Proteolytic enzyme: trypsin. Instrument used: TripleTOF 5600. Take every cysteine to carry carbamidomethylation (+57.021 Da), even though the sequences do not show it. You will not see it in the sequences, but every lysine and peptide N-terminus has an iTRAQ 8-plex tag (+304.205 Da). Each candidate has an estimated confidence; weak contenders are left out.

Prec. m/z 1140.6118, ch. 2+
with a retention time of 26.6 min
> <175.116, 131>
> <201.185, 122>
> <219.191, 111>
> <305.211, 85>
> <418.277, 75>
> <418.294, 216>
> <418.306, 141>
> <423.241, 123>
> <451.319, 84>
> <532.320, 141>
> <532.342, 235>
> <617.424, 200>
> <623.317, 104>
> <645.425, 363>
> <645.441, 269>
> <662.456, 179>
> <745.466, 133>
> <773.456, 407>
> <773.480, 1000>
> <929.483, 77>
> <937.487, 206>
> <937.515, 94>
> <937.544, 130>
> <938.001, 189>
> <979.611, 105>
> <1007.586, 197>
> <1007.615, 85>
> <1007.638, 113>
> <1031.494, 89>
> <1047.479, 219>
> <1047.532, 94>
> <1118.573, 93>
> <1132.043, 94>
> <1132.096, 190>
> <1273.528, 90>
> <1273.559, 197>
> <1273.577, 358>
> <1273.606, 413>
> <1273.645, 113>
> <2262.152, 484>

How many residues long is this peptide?
It has 17 residues.

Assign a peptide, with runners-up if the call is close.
{"LNLQPHPEGGFYAETFR": 0.99}

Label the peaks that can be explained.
{"175.12": "y_1", "305.21": "cleaved tag", "418.29": "b_1", "423.24": "y_3", "532.34": "b_2", "617.42": "a_3", "623.32": "y_5", "645.43": "b_3", "773.48": "b_4", "929.48": "b_14^2", "1007.59": "b_6", "1047.48": "y_9", "1132.10": "parent-NH3^2", "1273.58": "y_11"}